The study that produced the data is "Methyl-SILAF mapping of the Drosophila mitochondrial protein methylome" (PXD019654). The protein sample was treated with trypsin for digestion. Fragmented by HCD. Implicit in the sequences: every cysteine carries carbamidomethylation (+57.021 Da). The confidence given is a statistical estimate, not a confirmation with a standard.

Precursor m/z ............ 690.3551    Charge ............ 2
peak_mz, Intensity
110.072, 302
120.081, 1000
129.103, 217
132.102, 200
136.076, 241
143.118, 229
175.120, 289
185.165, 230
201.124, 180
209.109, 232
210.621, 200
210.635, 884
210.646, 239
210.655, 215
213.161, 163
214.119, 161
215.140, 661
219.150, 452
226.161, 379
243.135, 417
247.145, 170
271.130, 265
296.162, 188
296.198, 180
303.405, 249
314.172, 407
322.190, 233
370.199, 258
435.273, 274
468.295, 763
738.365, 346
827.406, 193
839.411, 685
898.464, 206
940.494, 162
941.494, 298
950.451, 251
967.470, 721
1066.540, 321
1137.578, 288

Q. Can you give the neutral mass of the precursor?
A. 1378.696 Da, from (m/z − 1.00728) × 2.

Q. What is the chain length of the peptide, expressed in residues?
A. Length: 12 residues.

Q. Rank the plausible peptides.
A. ELAVQTGMDIFR 99%

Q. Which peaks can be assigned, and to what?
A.
* 175.120 = y1+ +R
* 322.190 = y2+ +F
* 435.273 = y3+ +I
* 738.365 = y6+ +GMD
* 839.411 = y7+ +T
* 967.470 = y8+ +Q
* 1066.540 = y9+ +V
* 1137.578 = y10+ +A
* 243.135 = b2+ +EL
* 314.172 = b3+ +A
* 950.451 = y8-NH3+
* 296.162 = b3-H2O+
* 215.140 = a2+
* 120.081 = F immonium

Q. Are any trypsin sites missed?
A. None were missed.

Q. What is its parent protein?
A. Pyruvate carboxylase (Pcb, Q0E9E2), residues 683 to 694 (other genes whose proteins hold it: 1).